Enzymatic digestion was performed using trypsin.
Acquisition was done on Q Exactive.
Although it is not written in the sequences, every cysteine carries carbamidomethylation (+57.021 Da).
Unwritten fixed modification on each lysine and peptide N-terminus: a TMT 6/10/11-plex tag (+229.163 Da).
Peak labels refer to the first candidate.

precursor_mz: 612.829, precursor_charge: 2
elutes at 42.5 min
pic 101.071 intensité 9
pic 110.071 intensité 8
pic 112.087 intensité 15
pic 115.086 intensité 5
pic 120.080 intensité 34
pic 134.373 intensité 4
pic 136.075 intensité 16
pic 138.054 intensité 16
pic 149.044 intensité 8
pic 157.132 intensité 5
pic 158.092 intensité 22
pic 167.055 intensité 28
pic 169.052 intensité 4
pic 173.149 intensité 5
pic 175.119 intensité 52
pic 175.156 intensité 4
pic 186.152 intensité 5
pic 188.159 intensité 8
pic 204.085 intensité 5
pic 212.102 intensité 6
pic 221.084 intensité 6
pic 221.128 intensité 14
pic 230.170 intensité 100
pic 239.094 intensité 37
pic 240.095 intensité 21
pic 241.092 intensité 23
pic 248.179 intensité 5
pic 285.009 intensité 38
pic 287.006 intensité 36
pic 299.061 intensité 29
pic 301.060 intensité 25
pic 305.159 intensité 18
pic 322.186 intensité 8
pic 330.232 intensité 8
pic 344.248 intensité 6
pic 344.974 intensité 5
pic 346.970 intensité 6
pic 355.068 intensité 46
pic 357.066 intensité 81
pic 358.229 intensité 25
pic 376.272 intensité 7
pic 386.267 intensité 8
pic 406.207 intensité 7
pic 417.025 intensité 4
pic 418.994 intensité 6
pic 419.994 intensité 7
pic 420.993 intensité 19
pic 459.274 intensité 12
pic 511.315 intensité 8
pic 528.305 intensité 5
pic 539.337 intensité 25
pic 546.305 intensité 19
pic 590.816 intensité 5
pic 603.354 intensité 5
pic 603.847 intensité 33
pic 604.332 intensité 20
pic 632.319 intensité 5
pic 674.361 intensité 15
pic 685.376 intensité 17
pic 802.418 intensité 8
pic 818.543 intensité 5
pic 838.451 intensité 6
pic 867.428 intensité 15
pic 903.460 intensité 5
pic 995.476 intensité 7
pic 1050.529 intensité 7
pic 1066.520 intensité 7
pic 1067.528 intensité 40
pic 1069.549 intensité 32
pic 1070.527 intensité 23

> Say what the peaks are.
y1+ +R	175.119
y2+ +F	322.186
y7+	867.428
b1+ +Q	358.229
b2+ +T	459.274
b3+ +S	546.305
b4+ +Q	674.361
b5+ +Q	802.418
b6+ +T	903.460
b7+ +F	1050.529
y1-NH3+	158.092
y2-NH3+	305.159
y3-NH3+	406.207
b3-H2O+	528.305
a1+	330.232
immonium Q	101.071
immonium R-NH3	112.087
immonium F	120.080
cleaved tag	230.170

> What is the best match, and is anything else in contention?
QTSQQTFR
Confidence: 0.99

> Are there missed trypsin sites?
None present.

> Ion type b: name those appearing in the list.
b1, b2, b3, b4, b5, b6 and b7.

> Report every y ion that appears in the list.
y1, y2 and y7.